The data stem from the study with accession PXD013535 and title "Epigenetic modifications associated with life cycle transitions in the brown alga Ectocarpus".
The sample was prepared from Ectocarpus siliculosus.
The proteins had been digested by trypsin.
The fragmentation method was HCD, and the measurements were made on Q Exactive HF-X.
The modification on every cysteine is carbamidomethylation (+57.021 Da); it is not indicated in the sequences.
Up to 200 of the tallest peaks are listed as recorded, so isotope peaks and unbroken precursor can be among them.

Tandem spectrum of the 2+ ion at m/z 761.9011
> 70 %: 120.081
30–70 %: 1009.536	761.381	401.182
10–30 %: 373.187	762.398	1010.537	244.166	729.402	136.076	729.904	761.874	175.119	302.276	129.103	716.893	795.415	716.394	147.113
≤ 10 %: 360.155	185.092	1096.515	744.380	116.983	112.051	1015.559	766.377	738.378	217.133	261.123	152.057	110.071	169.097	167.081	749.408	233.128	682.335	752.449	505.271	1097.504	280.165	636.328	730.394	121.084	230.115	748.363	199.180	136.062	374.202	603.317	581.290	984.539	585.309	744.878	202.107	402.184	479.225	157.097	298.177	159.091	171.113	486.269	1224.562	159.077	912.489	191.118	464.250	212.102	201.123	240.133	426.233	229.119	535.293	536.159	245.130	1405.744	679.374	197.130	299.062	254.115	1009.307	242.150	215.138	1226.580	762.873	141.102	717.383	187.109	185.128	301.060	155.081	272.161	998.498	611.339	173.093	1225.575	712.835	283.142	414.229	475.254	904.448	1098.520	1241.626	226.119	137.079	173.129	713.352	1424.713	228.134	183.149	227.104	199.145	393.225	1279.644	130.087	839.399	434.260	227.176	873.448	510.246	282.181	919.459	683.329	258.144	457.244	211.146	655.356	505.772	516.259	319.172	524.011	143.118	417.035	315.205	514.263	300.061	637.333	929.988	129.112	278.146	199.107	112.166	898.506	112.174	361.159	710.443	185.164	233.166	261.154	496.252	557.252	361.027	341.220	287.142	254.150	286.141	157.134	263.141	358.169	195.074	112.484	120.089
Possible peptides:
* (-17.03)-QAAFIPYLTAGYPK, very strong, 99%
Mods: cyclisation to pyroglutamate on the N-terminus
Elemental formula: C75H107N15O19
Theoretical neutral mass: 1521.7868 Da
Mass error: +0.6 ppm
Bonds covered: 10 of 13
Protein's organism: Ectocarpus siliculosus
Stretches of unproven order: Q1-A3, G11-Y12
Matched peaks: 147.113 -> y1; 244.166 -> y2; 464.250 -> y4; 535.293 -> y5; 636.328 -> y6; 749.408 -> y7; 912.489 -> y8; 1009.536 -> y9; 505.271 -> y9^2+; 254.115 -> b3; 401.182 -> b4; 514.263 -> b5; 1279.644 -> b12; 129.103 -> y1-H2O; 130.087 -> y1-NH3; 496.252 -> b5-H2O; 155.081 -> a2; 226.119 -> a3; 373.187 -> a4; 486.269 -> a5; 212.102 -> internal TAG-H2O; 230.115 -> internal TAG; 475.254 -> internal PYLT; 603.317 -> internal PYLTAG; 120.081 -> immonium F; 136.076 -> immonium Y; 121.084 -> immonium F iso1; 137.079 -> immonium Y iso1; 402.184 -> b4 iso1; 505.772 -> y9^2+ iso1; 637.333 -> y6 iso1; 1010.537 -> y9 iso1